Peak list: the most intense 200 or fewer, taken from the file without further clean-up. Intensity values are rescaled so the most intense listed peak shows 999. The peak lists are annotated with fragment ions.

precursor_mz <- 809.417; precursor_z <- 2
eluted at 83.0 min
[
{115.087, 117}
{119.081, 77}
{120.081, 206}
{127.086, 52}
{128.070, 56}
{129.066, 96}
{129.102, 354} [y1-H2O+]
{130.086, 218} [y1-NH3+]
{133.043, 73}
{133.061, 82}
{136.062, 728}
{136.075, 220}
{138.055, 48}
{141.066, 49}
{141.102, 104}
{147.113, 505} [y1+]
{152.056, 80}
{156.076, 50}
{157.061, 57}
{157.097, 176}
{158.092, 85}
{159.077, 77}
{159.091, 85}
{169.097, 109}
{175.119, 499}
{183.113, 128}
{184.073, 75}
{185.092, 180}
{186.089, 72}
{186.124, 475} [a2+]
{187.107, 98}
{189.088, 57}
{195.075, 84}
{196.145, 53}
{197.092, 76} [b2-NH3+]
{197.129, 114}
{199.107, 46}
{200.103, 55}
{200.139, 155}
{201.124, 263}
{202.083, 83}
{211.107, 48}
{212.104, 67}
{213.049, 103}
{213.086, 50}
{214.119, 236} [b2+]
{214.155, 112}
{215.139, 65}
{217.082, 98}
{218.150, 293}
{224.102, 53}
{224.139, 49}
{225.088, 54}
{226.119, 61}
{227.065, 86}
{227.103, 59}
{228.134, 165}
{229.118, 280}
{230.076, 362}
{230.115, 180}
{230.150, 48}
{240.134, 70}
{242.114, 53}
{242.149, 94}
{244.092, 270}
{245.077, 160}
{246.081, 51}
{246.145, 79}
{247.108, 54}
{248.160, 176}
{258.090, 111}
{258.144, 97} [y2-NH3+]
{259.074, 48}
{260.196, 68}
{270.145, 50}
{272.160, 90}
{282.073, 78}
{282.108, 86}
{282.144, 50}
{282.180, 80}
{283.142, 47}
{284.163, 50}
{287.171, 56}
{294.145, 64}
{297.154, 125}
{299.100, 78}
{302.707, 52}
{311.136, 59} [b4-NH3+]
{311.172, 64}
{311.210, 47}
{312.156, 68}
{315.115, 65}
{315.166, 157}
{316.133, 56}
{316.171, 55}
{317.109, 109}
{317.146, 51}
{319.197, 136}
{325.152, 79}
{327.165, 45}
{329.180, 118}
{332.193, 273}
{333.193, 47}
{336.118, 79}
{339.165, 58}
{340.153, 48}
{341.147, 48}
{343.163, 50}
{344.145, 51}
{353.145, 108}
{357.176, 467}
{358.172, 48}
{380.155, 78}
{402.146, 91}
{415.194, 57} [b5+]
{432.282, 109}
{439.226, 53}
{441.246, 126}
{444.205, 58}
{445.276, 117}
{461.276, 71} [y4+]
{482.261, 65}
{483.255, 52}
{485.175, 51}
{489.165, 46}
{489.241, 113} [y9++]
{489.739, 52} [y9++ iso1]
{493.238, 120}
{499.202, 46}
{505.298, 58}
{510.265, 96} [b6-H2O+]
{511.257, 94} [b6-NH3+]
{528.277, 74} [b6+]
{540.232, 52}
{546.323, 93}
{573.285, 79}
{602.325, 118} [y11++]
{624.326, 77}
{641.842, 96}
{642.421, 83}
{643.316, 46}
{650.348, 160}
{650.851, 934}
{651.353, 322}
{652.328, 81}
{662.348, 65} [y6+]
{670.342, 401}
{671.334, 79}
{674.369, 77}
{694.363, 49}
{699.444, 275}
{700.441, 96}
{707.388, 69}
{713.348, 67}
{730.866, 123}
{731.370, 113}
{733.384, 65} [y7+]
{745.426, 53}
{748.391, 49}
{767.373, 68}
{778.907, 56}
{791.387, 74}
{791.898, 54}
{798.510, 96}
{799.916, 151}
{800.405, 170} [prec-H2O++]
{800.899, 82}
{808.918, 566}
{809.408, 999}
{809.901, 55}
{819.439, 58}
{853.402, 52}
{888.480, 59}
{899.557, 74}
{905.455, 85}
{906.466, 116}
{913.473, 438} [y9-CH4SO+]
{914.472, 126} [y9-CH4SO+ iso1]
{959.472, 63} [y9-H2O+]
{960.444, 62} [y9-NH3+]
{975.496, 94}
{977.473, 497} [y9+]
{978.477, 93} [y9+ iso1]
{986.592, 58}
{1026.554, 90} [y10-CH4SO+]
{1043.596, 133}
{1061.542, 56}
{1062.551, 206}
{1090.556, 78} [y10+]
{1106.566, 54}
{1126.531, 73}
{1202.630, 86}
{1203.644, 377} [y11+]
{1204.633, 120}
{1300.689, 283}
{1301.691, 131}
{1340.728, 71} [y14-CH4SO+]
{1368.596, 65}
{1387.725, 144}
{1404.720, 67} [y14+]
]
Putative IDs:
- NVGGSLLPM(ox)ASNSVQK	90%
PTMs: oxidation on M9
Formula: C67H116N20O24S
Share of listed intensity explained: 20%
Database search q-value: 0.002
Protein: Embryonic developmental protein tofu-6 (tofu-6, Q09293)
Observed mass: 1616.819 Da
Looks chimeric with: NDSPC(cam)GSTVGPILATK [z=2] - b2+ 230.076, y2+ 248.160, b3+ 317.109, y3+ 319.197, y4+ 432.282, y6+ 642.421, y7+ 699.444, y8+ 798.510, y9+ 899.557, y10+ 986.592, y13+ 1300.689, y14+ 1387.725

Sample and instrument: Organisms in this study: Caenorhabditis elegans and Homo sapiens. Digestion: trypsin. Spectra were acquired by HCD fragmentation; the instrument was Q Exactive HF.